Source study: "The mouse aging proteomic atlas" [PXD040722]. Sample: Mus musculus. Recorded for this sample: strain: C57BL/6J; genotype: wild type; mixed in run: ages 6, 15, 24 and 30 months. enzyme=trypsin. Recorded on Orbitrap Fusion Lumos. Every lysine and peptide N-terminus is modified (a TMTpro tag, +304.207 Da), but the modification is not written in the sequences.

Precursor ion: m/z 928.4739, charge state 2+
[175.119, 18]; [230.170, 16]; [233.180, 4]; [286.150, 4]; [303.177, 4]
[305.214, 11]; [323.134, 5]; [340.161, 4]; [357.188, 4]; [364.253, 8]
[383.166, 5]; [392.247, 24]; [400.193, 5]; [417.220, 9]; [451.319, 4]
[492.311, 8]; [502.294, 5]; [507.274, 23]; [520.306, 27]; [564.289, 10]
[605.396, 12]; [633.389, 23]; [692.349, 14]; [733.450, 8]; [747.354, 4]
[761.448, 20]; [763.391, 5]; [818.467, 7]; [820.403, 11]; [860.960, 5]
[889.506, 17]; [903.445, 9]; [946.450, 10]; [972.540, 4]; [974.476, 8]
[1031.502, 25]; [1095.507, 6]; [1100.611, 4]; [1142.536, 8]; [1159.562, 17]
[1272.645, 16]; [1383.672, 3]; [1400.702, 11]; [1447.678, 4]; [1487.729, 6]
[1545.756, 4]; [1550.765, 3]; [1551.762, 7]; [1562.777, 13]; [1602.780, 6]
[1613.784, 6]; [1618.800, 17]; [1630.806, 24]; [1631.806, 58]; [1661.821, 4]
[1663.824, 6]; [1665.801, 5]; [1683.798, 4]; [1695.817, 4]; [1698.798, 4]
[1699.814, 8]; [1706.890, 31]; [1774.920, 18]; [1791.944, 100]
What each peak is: 175.119 -> y1, 286.150 -> y2-NH3, 303.177 -> y2, 305.214 -> cleaved tag, 364.253 -> a1, 392.247 -> b1, 400.193 -> y3-NH3, 417.220 -> y3, 492.311 -> a2, 502.294 -> b2-H2O, 520.306 -> b2, 564.289 -> y4, 605.396 -> a3, 633.389 -> b3, 692.349 -> y5, 733.450 -> a4, 761.448 -> b4, 818.467 -> b5, 820.403 -> y6, 889.506 -> b6, 903.445 -> y7-CH4SO, 972.540 -> b7-CH4SO, 974.476 -> y8-CH4SO, 1031.502 -> y9-CH4SO, 1095.507 -> y9, 1159.562 -> y10-CH4SO, 1272.645 -> y11-CH4SO, 1400.702 -> y12-CH4SO, 1447.678 -> y12-NH3, 1663.824 -> b12-H2O
Plausible peptides:
* SQLQGAM(+15.99)QQFNQR [0.99]
Molecular formula: C71[13C]7H127N23[15N]2O25S
Calculated mass: 1854.9331 Da
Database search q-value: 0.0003
Source protein: E3 ubiquitin-protein ligase Itchy (Itch, Q8C863)
Position in protein: 366-378